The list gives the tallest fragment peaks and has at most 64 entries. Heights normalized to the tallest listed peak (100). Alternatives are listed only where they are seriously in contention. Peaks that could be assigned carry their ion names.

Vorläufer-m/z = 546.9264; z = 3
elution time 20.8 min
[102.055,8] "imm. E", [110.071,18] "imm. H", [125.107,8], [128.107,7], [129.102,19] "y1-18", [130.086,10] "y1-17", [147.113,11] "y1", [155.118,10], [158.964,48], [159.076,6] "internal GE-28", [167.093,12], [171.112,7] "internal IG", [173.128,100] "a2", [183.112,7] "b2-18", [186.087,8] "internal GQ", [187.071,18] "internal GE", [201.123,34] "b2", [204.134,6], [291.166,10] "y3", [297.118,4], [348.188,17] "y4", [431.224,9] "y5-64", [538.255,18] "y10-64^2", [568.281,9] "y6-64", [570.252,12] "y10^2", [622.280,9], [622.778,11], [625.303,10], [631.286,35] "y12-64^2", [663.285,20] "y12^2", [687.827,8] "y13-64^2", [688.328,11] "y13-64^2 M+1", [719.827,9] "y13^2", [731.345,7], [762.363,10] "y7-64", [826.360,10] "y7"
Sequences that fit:
1. LSIGEGQQH[Carbamidomethyl]HM[Oxidation]GGSK, probability 35%
2. LSIGEGQQHH[Carbamidomethyl]M[Oxidation]GGSK, probability 35%
3. anything else, probability 30%

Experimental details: Material from Mus musculus was analysed. Recorded for this sample: strain: CD1; material: plasma; extract: heparin-bound fraction; health: normal pancreas. The digest was prepared with trypsin. Mass spectrometer: Q Exactive.